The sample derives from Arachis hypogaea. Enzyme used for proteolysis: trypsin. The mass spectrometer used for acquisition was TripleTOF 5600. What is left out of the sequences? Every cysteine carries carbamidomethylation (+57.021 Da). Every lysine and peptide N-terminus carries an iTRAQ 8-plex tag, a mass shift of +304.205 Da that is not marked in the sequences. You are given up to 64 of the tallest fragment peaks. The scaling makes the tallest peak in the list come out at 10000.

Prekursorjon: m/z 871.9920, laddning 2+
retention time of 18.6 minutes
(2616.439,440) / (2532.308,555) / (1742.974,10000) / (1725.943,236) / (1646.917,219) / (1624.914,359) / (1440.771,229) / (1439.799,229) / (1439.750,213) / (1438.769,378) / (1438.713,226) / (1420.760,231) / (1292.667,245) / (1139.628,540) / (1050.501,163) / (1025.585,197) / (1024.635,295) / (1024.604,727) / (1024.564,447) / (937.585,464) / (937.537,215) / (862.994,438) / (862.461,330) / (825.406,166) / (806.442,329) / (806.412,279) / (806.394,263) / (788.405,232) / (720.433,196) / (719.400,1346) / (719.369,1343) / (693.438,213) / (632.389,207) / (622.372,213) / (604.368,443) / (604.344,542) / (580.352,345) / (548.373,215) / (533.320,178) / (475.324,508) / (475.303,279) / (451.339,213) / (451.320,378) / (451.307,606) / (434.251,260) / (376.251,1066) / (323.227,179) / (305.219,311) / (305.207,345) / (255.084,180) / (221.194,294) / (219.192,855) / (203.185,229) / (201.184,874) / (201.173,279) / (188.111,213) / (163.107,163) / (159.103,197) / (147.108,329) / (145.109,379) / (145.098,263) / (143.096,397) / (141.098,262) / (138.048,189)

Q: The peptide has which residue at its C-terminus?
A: Lysine [K].

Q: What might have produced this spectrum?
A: AVEN(+0.98)SPFLEK, probability 99%

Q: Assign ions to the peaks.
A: b1 = 376.25, y1 = 451.32, b2 = 475.32, y2 = 580.35, b3 = 604.37, y3 = 693.44, b4 = 719.40, b5-H2O = 788.41, b5 = 806.41, precursor-H2O 2+ = 862.99, y6 = 1024.60, y7 = 1139.63, b9 = 1292.67, precursor = 1742.97

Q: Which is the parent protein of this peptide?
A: Histidine kinase/HSP90-like ATPase domain-containing protein (Ahy_A07g031110, A0A445C2X2), residues 472 to 481; number of other genes with the same peptide: 3.